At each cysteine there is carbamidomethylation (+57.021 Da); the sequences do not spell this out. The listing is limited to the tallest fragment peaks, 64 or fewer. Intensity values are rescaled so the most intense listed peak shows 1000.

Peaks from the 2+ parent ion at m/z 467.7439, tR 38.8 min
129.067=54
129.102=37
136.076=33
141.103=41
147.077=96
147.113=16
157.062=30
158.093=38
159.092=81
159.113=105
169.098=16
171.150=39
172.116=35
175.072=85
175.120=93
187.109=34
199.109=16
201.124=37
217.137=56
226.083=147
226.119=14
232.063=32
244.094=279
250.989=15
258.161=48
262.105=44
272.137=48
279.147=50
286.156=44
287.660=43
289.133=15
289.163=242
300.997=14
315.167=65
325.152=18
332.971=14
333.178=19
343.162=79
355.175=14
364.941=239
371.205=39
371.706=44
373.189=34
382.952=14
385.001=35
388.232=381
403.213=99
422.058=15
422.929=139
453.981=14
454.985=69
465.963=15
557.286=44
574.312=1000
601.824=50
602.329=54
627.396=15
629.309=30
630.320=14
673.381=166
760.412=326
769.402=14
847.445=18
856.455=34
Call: SSSVWVGGR
Probability correct: 99%
Other possibilities: nothing close
Mods: none
Formula: C40H63N13O13
Backbone bonds with an ion: 7 of 8
Species: Homo sapiens
Precursor neutral mass: 933.473 Da
Ions assigned: y1 +R = 175.120, y3 +GG = 289.163, y4 +V = 388.232, y5 +W = 574.312, y5++ = 287.660, y6 +V = 673.381, y7 +S = 760.412, y8 +S = 847.445, b2 +SS = 175.072, b3 +S = 262.105, y1-NH3 = 158.093, y3-NH3 = 272.137, y4-NH3 = 371.205, y5-NH3 = 557.286, y5-NH3++ = 279.147, y7-H2O++ = 371.706, b2-H2O = 157.062, b3-H2O = 244.094, b4-H2O = 343.162, a2 = 147.077, int(SV-CO) = 159.113, int(SV-H2O) = 169.098, int(SV) = 187.109, int(VW-CO) = 258.161, int(VW) = 286.156, int(SVW-H2O) = 355.175, int(SVW) = 373.189, imm W = 159.092

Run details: Origin (species): Homo sapiens. MS2 fragmentation method: HCD.